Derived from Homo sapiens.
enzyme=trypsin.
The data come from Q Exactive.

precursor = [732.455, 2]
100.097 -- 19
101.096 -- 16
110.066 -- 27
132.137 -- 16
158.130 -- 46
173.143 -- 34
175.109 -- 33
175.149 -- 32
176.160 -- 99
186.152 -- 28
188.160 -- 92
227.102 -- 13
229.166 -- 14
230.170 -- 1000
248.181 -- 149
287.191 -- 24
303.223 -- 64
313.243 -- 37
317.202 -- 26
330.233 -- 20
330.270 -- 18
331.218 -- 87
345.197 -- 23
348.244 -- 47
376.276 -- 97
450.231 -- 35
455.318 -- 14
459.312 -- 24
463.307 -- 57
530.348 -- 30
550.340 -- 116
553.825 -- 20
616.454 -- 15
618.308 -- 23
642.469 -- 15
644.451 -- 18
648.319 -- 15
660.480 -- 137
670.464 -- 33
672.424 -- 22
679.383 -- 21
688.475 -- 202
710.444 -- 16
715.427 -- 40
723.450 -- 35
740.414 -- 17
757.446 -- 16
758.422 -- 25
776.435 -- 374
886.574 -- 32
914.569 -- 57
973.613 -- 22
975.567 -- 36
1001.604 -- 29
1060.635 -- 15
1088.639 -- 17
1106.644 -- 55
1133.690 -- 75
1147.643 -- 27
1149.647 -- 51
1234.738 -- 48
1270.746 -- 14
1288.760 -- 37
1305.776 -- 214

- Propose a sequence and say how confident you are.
  1. [TMT6plex]-TK[TMT6plex]PESSK[TMT6plex] (firm, 99%)

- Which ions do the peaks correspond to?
  whole tag 230.170, a1 303.223, b1 331.218, y1 376.276, y2 463.307, y3 550.340, a2 660.480, b2-H2O 670.464, y4 679.383, b2 688.475, parent-H2O^2 723.450, y5-H2O 758.422, y5 776.435, a4 886.574, b4 914.569, a5 973.613, b5 1001.604, a6 1060.635, b6 1088.639, y6 1133.690

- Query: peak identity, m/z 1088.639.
  The ion observed at m/z 1088.639 is b6. It represents the first 6 residues (TKPESS), charge 1+.